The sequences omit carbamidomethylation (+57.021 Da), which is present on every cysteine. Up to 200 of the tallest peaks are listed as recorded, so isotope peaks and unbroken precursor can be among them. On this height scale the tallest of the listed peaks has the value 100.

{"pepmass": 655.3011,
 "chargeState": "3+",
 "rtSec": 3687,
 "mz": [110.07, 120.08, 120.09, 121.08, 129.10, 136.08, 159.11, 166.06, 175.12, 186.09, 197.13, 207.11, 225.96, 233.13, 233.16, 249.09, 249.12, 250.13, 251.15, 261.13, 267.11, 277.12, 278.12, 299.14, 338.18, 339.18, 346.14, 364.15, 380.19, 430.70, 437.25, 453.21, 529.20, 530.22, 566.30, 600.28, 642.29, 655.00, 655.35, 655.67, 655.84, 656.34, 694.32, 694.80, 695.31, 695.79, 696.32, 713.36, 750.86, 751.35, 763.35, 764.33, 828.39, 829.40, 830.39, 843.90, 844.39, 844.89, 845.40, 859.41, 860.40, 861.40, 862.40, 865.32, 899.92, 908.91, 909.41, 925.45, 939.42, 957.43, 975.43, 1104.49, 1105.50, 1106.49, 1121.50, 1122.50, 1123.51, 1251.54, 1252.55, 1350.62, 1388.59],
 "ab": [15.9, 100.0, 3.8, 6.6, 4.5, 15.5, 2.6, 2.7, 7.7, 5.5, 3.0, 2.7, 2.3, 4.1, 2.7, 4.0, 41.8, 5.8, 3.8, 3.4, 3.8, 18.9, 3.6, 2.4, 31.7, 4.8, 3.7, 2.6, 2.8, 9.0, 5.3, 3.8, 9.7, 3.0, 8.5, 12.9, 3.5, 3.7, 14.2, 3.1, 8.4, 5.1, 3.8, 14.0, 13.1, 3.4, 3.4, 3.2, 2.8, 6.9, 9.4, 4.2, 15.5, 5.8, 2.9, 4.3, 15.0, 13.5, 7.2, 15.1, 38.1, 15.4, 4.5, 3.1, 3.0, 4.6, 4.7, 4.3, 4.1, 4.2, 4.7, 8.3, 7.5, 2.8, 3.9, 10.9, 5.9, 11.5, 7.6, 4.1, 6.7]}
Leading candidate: FESVIHEFDPYFN[+0.9840]YR (99%)
Modifications: deamidation on N13
Molecular formula: C94H122N20O27
Monoisotopic mass: 1962.8788 Da
Precursor error: +1.3 ppm
Bond coverage: 14 of 14
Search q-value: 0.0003
Precursor neutral mass: 1962.881 Da
Order not shown by the fragments: none
Interpreted peaks: 120.08 immonium F, 249.12 a(2), 860.40 y(6), 338.18 y(2), 277.12 b(2), 110.07 immonium H, 136.08 immonium Y, 861.40 y(6) 13C, 844.39 y(13)++, 694.80 y(10)++, 844.89 y(13)++ 13C, 695.31 y(10)++ 13C, 600.28 y(4), 1251.54 y(9), 1122.50 y(8), 529.20 int(HEFD), 763.35 y(5), 430.70 y(6)++, 1104.49 b(9), 175.12 y(1), 1252.55 y(9) 13C, 1105.50 b(9) 13C, 751.35 y(11)++, 1388.59 y(10), 121.08 immonium F 13C, 1123.51 y(8) 13C, 250.13 a(2) 13C, 437.25 int(SVIH), 339.18 y(2) 13C, 909.41 y(14)++ 13C, 975.43 y(7), 908.91 y(14)++, 957.43 y(7)-H2O, 233.13 int(PY-CO), 267.11 int(HE), 453.21 y(3), 251.15 int(IH), 346.14 b(3)-H2O, 278.12 b(2) 13C, 261.13 int(PY), 713.36 b(6), 899.92 y(14)-H2O++, 380.19 int(IHE), 364.15 b(3)

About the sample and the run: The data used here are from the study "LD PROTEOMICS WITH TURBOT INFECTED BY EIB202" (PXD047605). The sample was prepared from Scophthalmus maximus. Experimental condition: material: liver lipid droplets; time: 48 hours post-injection; treatment: PBS injection (control). Digestion protease: trypsin. Which instrument and fragmentation? Q Exactive HF and HCD.